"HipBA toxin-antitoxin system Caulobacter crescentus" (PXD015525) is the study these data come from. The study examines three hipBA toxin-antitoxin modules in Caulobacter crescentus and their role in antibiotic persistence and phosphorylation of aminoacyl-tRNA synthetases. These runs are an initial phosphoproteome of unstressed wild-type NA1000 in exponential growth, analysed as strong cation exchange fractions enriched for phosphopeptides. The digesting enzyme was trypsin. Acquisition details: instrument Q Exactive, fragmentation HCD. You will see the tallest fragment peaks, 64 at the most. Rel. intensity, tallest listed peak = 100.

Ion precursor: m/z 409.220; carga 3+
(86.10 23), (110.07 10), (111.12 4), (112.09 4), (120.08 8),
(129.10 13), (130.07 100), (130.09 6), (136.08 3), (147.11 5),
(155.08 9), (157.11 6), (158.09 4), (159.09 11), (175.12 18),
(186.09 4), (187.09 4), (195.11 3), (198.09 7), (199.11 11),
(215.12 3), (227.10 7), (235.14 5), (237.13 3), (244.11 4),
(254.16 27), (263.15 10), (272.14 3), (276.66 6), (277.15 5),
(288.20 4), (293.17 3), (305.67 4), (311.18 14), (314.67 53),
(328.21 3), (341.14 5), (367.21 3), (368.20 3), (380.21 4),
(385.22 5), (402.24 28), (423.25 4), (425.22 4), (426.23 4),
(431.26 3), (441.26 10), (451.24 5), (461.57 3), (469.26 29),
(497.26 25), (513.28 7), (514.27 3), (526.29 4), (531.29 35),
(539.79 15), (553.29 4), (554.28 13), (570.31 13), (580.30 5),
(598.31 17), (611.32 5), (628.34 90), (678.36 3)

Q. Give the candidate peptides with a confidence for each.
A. RPGWTPENLR - 0.99

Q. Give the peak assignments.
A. 175.12 y1+, 288.20 y2+, 402.24 y3+, 531.29 y4+, 628.34 y5+, 314.67 y5++, 254.16 b2+, 311.18 b3+, 497.26 b4+, 598.31 b5+, 157.11 y1-H2O+, 158.09 y1-NH3+, 385.22 y3-NH3+, 513.28 y4-H2O+, 611.32 y5-NH3+, 305.67 y5-H2O++, 237.13 b2-NH3+, 293.17 b3-H2O+, 580.30 b5-H2O+, 570.31 a5+, 155.08 internal PG, 199.11 internal TP, 227.10 internal PE, 244.11 internal GW, 341.14 internal PEN, 86.10 L/I immonium, 112.09 R-NH3 immonium, 159.09 W immonium

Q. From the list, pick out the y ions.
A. y1, y2, y3, y4 and y5.

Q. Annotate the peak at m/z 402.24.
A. The ion at m/z 402.24 is y3+, corresponding to the last 3 residues (NLR), charge 1+.

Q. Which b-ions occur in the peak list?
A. b2, b3, b4 and b5.